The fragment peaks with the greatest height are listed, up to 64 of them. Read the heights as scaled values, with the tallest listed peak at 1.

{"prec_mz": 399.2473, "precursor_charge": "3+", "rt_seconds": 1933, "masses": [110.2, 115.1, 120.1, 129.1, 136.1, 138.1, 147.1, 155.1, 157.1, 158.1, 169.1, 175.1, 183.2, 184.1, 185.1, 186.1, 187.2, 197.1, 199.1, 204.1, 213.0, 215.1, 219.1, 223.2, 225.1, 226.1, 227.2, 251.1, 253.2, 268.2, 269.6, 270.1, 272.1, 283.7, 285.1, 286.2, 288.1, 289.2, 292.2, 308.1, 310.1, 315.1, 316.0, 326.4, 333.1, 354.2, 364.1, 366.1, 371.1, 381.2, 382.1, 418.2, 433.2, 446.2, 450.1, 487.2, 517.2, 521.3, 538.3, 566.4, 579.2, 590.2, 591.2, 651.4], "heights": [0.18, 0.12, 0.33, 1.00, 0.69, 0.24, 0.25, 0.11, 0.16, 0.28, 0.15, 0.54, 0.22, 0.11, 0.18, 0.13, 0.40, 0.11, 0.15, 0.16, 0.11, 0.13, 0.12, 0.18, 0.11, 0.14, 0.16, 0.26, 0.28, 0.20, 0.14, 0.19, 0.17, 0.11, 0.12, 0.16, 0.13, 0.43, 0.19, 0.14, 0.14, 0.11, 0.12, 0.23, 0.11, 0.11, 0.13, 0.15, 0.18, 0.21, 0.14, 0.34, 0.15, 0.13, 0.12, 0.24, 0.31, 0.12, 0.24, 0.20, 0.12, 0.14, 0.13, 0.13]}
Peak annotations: y1 at 175.1 | y2 at 289.2 | y3 at 418.2 | y4 at 517.2 | b2 at 285.1 | b5 at 566.4 | b5 2+ at 283.7 | y1-H2O at 157.1 | y1-NH3 at 158.1 | b2-NH3 at 268.2
Best match: KRIPALVENR (prob. 0.99)
Modifications: none
Molecular formula: C52H94N18O14
Calculated monoisotopic mass: 1194.7197 Da
Matched intensity: 21%
Taxon: Escherichia coli
Precursor neutral mass: 1194.720 Da

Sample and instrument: Derived from Escherichia coli. Sample details: material: cells. Protease for the digest: trypsin. Spectrometer: Orbitrap Fusion Lumos. The fragment scans are low resolution (about ±0.5 m/z).